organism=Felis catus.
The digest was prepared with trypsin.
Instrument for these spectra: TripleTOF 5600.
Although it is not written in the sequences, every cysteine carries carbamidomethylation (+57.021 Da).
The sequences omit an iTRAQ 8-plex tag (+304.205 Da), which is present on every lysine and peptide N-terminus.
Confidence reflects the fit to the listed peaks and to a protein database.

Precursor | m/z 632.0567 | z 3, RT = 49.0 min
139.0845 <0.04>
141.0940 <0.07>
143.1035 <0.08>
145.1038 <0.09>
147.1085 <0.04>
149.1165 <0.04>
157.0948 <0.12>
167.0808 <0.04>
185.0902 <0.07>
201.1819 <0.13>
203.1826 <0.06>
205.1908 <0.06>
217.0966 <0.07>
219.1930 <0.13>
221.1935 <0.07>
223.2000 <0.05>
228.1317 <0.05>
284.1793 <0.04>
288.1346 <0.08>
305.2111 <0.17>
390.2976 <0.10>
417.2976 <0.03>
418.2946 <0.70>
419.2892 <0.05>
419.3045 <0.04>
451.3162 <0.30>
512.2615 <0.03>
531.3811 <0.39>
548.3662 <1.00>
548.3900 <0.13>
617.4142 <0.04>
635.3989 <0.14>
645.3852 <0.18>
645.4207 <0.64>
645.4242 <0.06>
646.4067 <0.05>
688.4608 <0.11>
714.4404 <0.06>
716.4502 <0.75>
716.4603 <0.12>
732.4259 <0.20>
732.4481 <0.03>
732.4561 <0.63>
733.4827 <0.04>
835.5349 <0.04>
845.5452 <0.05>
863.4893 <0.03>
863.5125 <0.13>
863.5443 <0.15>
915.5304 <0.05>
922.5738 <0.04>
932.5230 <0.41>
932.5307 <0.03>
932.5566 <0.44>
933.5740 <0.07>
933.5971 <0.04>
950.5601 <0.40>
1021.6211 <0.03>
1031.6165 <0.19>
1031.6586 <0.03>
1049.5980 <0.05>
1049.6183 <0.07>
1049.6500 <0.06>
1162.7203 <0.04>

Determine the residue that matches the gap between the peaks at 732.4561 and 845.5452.
For a gap of 113.0891, the match is leucine or isoleucine (L/I), with residue mass 113.0841.

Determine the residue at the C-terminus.
Lysine, symbol K.

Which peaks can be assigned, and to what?
451.3162 is y1; 548.3662 is y2; 635.3989 is y3; 732.4561 is y4; 845.5452 is y5; 1031.6586 is y7; 418.2946 is b1; 531.3811 is b2; 645.4242 is b3; 716.4603 is b4; 863.5443 is b5; 950.5601 is b6; 1049.6183 is b7; 1162.7203 is b8; 714.4404 is y4-H2O; 932.5566 is b6-H2O; 1031.6165 is b7-H2O; 390.2976 is a1; 688.4608 is a4; 835.5349 is a5; 167.0808 is int. PS-H2O; 185.0902 is int. PS; 305.2111 is cleaved tag

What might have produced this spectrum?
ILNAFSVLPSPK
Match probability: 99%
Competing matches: none found

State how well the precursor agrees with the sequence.
The error is -3.5 ppm, given a calculated m/z of 632.0589.

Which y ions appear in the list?
y1, y2, y3, y4, y5 and y7.

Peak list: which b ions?
b1, b2, b3, b4, b5, b6, b7 and b8.

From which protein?
Tubulin beta chain (TUBB1, B5LX42), residues 163 to 174.